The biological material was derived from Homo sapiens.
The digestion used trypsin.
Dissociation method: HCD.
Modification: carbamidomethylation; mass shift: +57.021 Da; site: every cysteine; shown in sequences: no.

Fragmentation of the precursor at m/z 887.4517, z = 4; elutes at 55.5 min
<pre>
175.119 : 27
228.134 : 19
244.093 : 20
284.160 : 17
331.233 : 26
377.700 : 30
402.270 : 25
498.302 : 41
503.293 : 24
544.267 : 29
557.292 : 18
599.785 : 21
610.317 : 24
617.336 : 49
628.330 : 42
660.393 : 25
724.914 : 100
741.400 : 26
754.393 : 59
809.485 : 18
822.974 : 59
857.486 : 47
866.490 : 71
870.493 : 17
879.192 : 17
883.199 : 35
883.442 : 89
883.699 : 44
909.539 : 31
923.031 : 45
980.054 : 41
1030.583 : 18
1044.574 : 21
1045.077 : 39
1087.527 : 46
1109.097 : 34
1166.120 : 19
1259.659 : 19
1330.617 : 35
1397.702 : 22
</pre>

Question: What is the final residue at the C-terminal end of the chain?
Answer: The residue is arginine (R).

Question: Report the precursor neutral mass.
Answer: 3545.778 Da, i.e. (m/z − 1.00728) × 4.

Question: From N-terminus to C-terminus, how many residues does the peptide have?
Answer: 30 residues.

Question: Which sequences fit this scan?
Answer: IRLDQDRLPVIEPVSINEENEGFEHNTQVR
Probability: 0.99

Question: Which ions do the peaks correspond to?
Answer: y(1) 175.119 | IN internal 228.134 | DQ internal 244.093 | PVS internal 284.160 | y(6)++ 377.700 | b(4) 498.302 | y(4) 503.293 | y(9)++ 544.267 | y(10)-H2O++ 599.785 | y(5) 617.336 | b(11)++ 660.393 | b(12)++ 724.914 | y(6) 754.393 | b(14)++ 822.974 | b(15)-H2O++ 857.486 | b(15)++ 866.490 | p-NH3++++ 883.199 | y(7) 883.442 | b(16)++ 923.031 | b(17)++ 980.054 | b(18)++ 1044.574 | b(18)++ M+1 1045.077 | y(9) 1087.527 | b(19)++ 1109.097 | b(20)++ 1166.120 | y(11) 1330.617

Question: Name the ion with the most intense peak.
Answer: m/z 724.914 corresponds to b(12)++, i.e. the first 12 residues (IRLDQDRLPVIE), charge 2+.

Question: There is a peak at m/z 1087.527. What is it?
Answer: Assignment for m/z 1087.527: y(9), i.e. the last 9 residues (GFEHNTQVR), charge 1+.

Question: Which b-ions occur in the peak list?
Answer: b4, b11, b12, b14, b15, b16, b17, b18, b19 and b20.